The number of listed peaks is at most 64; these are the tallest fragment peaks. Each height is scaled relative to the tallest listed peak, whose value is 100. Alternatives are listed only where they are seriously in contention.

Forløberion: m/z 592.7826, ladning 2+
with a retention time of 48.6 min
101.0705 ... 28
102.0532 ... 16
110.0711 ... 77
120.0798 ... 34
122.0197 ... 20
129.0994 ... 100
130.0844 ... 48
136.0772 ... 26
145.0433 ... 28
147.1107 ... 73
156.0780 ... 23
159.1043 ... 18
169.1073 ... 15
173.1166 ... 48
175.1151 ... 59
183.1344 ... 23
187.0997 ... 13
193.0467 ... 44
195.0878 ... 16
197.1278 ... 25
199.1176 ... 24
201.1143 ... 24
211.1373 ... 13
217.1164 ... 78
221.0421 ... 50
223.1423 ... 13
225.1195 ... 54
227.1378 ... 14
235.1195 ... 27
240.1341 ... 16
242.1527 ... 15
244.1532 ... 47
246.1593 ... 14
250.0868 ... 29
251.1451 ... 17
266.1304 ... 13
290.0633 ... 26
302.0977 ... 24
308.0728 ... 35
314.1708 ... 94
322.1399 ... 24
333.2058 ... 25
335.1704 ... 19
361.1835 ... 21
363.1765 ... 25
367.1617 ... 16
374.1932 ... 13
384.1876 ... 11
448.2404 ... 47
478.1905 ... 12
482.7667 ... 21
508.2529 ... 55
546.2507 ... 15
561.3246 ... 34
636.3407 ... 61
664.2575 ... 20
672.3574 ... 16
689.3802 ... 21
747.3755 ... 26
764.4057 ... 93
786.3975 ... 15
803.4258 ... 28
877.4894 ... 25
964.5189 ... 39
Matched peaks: 361.1835: y3 +GER; 508.2529: y4 +F; 636.3407: y5 +K; 764.4057: y6 +Q; 877.4894: y7 +I; 964.5189: y8 +S; 482.7667: y8++; 221.0421: b2 +C(mmts)A; 308.0728: b3 +S; 747.3755: y6-NH3; 374.1932: y6-NH3++; 290.0633: b3-H2O; 193.0467: a2; 101.0705: Q immonium; 120.0798: F immonium
Sequence: C(mmts)ASIQKFGER - 50%; C(mmts)ASLQKFGER - 50%
Observed mass: 1183.551 Da

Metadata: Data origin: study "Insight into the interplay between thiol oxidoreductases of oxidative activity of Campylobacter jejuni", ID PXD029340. Species: Campylobacter jejuni subsp. jejuni 81116. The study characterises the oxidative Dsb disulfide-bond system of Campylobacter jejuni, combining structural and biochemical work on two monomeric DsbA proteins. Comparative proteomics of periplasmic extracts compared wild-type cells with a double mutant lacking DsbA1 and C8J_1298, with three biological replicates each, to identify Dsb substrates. Recorded for this sample: strain: 81116; genome: CP000814; material: cells; extract: periplasmic proteins (osmotic shock, TCA precipitation); medium: BHI with 5% fetal bovine serum; time: 16-18 h; setting: microaerobic, 37 °C. Digested with trypsin. The data come from Q Exactive.